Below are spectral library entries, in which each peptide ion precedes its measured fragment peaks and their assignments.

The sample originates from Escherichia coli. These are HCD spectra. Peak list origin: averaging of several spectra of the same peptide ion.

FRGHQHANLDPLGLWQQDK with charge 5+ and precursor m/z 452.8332
159.0916 27 immonium W
170.0597 10
175.1187 9
183.1491 8
197.1284 4
201.1231 4
211.1445 3
215.1388 59
226.1187 4
233.1647 7
234.1425 4
243.1338 49
244.1658 10
261.1597 4
262.1391 4 y2
268.1658 5 PLG internal
272.1356 4
289.1616 8
294.0876 8
368.1923 5
372.1865 7 y3-H2O
373.1714 9 y3-NH3
382.1894 4 b6^2
390.1990 13 y3
393.1930 4
402.2455 33
417.7087 5 b7^2
474.7303 17 b8^2
498.2559 5 b4
500.2457 7 y4-H2O
501.2312 18 y4-NH3
515.3304 24
518.2577 6 y4
555.3275 3
588.7857 33 b10^2
626.3117 7 b5
637.3115 8 b11^2
662.3974 100
704.3332 11 y5
791.4390 15
Confidence: confident

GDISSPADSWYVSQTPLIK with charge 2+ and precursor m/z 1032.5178
147.1126 21 y1
169.0970 8 PA internal
201.1233 12 IS internal
211.1440 11 PL internal
260.1964 18 y2
284.1238 47 PAD internal
286.1395 26 b3
301.7801 100
312.0822 14
328.1498 8
329.1089 18
347.1191 11
355.1609 18 b4-H2O
373.1711 13 b4
397.1709 10
442.1926 15 b5-H2O
470.3333 95 y4
497.9959 10
557.2343 9 PADSW internal
571.3803 27 y5
699.4381 10 y6
720.2988 8 PADSWY internal
786.4706 78 y7
819.3661 12
885.5402 49 y8
1048.6034 56 y9
1234.6801 20 y10
1321.7125 25 y11
1436.7399 22 y12
1604.8351 82 y14
1692.8529 9
Confidence: confident

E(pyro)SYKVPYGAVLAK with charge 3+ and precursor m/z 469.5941
101.0714 7
102.0553 5
110.0715 11
120.0810 24
129.1023 30 y1-H2O
130.0863 6 y1-NH3
136.0757 39 immonium Y
141.1022 21
147.1128 11 y1
152.0818 11
159.0915 7
175.1190 17
187.0869 8
218.1503 9 y2
219.1604 8
228.1344 7 GAV internal
247.1553 64
265.1660 7
272.1751 19
275.1501 32
293.1609 14
300.1706 29
331.2344 8 y3
333.1878 8
399.2413 5
419.2404 12
430.3026 6 y4
460.2435 6
490.2258 5 b4
541.3088 30
558.3610 23 y6
571.2877 11 b5-H2O
589.2974 26 b5
590.3125 13
640.3774 60
645.3349 100
686.3491 12 b6
721.4271 7 y7
737.3939 8
850.4804 6
Confidence: confident

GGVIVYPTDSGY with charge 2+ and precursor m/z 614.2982
86.0970 100 immonium L/I
110.0716 31
120.0809 20
124.4634 26
124.4761 23
124.4840 22
124.4984 16
124.5058 21
124.5144 21
124.5239 18
124.5302 16
124.5397 23
124.5504 28
124.5586 23
124.5670 18
129.1024 17
131.1180 15
136.0757 43 immonium Y
143.1178 21
171.1128 21
175.1190 17
182.0811 34 y1
183.1127 15
209.1394 25
214.1185 58 b3
221.1281 15
237.1344 19
239.1023 16 y2
254.1495 14
274.1215 22
299.2075 19 a4
301.7756 20
301.7946 18
313.1866 20
314.1344 22 PTD internal
327.2023 41 b4
639.2616 57 y6
802.3249 22 y7
883.5339 31
954.5724 20
Confidence: confident